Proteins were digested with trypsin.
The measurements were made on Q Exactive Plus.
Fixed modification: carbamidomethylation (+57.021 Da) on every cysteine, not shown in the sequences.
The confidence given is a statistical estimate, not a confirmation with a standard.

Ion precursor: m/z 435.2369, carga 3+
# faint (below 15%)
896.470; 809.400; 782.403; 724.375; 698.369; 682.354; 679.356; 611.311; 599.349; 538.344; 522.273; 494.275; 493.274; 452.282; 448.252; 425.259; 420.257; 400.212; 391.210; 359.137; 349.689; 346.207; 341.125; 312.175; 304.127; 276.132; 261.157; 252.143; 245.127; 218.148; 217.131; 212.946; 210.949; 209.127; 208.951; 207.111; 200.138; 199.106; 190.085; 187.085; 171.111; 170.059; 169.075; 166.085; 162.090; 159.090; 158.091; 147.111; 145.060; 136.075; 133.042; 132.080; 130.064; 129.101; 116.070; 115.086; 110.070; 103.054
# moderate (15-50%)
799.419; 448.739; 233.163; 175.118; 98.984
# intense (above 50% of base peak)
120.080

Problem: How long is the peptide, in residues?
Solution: 10 residues in total.

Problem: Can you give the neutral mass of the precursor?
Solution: 1302.689 Da, calculated as (m/z − 1.00728) × 3.

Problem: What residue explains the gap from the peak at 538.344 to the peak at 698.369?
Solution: The separation is 160.025, consistent with cysteine (C) with carbamidomethylation at residue mass 160.031.

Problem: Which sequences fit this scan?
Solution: FIFPTCLLHR, probability 99%

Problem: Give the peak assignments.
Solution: H immonium at 110.070, F immonium at 120.080, C(cam) immonium at 133.042, y1-NH3 at 158.091, int PT-CO at 171.111, y1 at 175.118, int PT at 199.106, int FP-CO at 217.131, a2 at 233.163, int FP at 245.127, b2 at 261.157, y2 at 312.175, int PTC-H2O at 341.125, y5^2 at 349.689, int PTC at 359.137, y6-H2O^2 at 391.210, y6^2 at 400.212, y3 at 425.259, y7^2 at 448.739, y8^2 at 522.273, y4 at 538.344, y5 at 698.369, y6 at 799.419, y7 at 896.470